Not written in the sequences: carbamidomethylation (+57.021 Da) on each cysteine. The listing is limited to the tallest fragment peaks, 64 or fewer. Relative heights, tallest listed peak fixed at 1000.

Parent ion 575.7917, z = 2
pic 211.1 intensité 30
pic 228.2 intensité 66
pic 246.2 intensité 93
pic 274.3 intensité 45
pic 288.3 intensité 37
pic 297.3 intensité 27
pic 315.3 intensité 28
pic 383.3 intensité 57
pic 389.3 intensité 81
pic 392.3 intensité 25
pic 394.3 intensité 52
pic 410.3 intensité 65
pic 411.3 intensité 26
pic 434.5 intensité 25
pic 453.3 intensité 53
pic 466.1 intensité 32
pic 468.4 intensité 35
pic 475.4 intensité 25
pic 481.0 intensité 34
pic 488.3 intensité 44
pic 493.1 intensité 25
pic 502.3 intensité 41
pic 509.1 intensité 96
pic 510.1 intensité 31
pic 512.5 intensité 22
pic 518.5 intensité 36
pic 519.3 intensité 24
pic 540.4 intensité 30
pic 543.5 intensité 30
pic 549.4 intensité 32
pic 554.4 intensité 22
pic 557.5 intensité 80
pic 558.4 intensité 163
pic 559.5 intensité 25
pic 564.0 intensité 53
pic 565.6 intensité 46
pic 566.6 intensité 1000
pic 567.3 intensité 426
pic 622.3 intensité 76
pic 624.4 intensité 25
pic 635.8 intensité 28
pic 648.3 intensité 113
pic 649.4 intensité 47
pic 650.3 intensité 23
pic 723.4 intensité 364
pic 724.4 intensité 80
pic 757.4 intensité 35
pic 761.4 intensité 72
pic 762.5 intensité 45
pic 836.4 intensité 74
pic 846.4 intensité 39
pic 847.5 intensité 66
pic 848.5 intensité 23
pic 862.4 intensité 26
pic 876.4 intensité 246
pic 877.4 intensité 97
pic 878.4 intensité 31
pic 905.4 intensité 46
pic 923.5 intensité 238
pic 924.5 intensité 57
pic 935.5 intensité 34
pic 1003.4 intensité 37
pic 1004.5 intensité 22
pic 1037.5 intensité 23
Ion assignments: 394.3 y(3) +SCK, 509.1 y(4) +D, 622.3 y(5) +L, 723.4 y(6) +T, 836.4 y(7) +I, 923.5 y(8) +S, 1037.5 y(9) +N, 228.2 b(2) +LN, 315.3 b(3) +S, 757.4 b(7), 905.4 y(8)-H2O, 211.1 b(2)-NH3, 297.3 b(3)-H2O, 410.3 b(4)-H2O, 624.4 b(6)-H2O, 566.6 p-H2O^2, 510.1 y(4) isotope, 724.4 y(6) isotope, 924.5 y(8) isotope
Hits: {"LNSITLDSCK": "99%"}
Modifications: only the fixed ones | Error: -1.0 ppm | Intensity explained: 48% | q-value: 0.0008 | Residues the ladder does not order: S8-K10

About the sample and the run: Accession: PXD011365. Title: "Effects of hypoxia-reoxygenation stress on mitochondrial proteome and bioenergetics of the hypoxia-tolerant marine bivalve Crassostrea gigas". Taxonomy: Magallana gigas. Experimental condition: material: gill mitochondria; extract: phosphoprotein-enriched mitochondrial proteins. The enzyme used for digestion was trypsin. Fragment tolerance: 0.5 m/z.